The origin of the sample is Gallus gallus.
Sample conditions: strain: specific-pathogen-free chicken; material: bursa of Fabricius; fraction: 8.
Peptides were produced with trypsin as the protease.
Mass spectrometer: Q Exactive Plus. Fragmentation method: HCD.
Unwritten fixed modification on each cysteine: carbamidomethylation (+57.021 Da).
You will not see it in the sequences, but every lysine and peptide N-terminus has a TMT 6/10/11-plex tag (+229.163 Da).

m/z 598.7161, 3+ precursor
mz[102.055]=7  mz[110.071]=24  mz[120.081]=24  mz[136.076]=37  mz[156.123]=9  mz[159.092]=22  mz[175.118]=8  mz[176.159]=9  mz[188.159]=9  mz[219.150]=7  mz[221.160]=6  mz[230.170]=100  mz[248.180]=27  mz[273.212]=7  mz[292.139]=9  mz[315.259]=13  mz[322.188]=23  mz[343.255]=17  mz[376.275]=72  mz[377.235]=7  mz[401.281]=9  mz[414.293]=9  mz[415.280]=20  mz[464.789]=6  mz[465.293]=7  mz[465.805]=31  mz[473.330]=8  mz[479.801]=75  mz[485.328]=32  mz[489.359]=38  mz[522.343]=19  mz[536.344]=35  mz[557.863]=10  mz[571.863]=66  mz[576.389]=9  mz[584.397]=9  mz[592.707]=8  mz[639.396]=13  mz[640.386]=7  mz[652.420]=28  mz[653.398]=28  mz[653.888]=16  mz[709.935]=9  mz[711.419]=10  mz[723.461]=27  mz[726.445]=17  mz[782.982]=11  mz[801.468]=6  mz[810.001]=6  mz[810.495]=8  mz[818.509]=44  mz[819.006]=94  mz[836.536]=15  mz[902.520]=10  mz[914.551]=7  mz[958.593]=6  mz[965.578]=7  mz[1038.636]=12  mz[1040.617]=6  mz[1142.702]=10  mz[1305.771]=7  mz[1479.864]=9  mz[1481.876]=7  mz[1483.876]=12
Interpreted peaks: y1 +K (376.275), y2 +L (489.359), y3 +Y (652.420), y4 +A (723.461), y5 +L (836.536), y6 +E (965.578), y8(2+) +KE (726.445), b1 +L (343.255), b3(2+) +KE (415.280), b4 +E (958.593), b4(2+) (479.801), b5(2+) +L (536.344), b6 +A (1142.702), b6(2+) (571.863), b7 +Y (1305.771), b7(2+) (653.398), b8(2+) +L (709.935), a1 (315.259), prec-H2O(3+) (592.707), imm E (102.055), imm Y (136.076), tag ion (230.170)
Suggested sequence: LKEELAYLK (prob. 99%)
Mods: only the fixed ones
Molecular formula: C76[13C]12H147N14[15N]3O21
Theoretical neutral mass: 1793.1271 Da
Precursor error: -0.4 ppm
Bond coverage: 7 of 8
Residues the ladder does not order: K2-E3